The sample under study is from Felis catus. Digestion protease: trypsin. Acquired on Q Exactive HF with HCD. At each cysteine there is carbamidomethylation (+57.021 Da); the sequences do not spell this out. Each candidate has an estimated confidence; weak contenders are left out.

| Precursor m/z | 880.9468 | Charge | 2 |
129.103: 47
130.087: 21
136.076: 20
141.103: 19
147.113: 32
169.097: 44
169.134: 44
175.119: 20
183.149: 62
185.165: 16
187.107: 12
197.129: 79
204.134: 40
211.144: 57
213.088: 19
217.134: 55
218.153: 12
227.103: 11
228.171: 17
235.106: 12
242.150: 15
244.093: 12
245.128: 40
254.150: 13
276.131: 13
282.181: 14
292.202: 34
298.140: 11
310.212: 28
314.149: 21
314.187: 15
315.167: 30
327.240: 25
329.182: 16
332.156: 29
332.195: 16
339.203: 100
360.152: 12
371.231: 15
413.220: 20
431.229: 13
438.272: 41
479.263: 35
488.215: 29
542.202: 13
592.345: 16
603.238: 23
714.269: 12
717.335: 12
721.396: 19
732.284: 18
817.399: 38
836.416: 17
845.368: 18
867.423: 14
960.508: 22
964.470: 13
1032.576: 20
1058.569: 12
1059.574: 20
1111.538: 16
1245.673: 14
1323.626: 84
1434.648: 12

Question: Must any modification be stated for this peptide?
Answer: Negative.

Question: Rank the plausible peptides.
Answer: VPLQPDFQDELFQGK
Conf.: almost certain, 99%

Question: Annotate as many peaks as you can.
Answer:
129.103	y(1)-H2O
130.087	y(1)-NH3
147.113	y(1)
169.134	a(2)
187.107	y(2)-NH3
197.129	b(2)
204.134	y(2)
292.202	b(3)-H2O
310.212	b(3)
315.167	y(3)-NH3
332.195	y(3)
339.203	int(PLQ)
438.272	b(4)
479.263	y(4)
488.215	int(QPDF)
592.345	y(5)
603.238	int(PDFQD)
717.335	y(12)-H2O 2+
732.284	int(PDFQDE)
836.416	y(7)
964.470	y(8)
1111.538	y(9)
1323.626	y(11)
1434.648	y(12)-NH3

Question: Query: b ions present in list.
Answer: b2, b3 and b4.

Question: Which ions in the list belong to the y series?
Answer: y1, y2, y3, y4, y5, y7, y8, y9 and y11.

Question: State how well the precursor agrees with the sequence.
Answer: Against the calculated m/z of 880.9463, the error is +0.5 ppm.